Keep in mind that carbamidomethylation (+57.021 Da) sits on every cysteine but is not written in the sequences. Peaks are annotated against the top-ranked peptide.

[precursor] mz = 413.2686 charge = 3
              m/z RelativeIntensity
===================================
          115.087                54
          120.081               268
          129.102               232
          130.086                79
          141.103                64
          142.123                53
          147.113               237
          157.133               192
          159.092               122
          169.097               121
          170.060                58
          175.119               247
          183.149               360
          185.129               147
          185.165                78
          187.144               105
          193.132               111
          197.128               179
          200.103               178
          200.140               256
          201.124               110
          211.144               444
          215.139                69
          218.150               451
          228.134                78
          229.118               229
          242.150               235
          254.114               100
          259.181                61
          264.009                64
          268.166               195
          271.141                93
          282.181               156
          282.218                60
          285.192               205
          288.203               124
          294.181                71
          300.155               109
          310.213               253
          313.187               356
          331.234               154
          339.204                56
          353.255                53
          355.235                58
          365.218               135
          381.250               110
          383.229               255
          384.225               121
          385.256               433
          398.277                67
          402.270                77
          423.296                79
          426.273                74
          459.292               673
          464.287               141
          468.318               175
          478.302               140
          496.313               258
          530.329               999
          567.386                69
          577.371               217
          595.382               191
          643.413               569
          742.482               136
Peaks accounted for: {"y1-H2O": 129.102, "y1-NH3": 130.086, "int AP-CO": 141.103, "y1": 147.113, "int LA-CO": 157.133, "int AP": 169.097, "int PL-CO": 183.149, "int LA": 185.129, "a2": 187.144, "b2-H2O": 197.128, "int AGA": 200.103, "y2-H2O": 200.140, "y2-NH3": 201.124, "int PL": 211.144, "b2": 215.139, "y2": 218.150, "int LAG": 242.150, "b3-H2O": 268.166, "int APL": 282.181, "int PLV": 310.213, "int LAGA": 313.187, "y3": 331.234, "a4": 355.235, "b4-H2O": 365.218, "int APLV": 381.250, "b4": 383.229, "y4": 402.270, "int PLVL": 423.296, "y5": 459.292, "a5": 468.318, "b5-H2O": 478.302, "b5": 496.313, "y6": 530.329, "a6": 567.386, "b6-H2O": 577.371, "b6": 595.382, "y7": 643.413, "y8": 742.482}
Proposed peptide: LTAPLVLAGAIAK [0.99]
Modified residues: none
Molecular formula: C58H104N14O15
Error: +2.8 ppm
Explained intensity: 74%
Backbone bonds with an ion: 10 of 12
Order taken from the database: L1-T2, A3-P4

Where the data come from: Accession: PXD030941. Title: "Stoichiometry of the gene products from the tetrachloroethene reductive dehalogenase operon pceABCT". Organism: Dehalobacter restrictus. Proteins were proteolysed with trypsin. Instrument: Orbitrap Exploris 480 (fragmentation by HCD).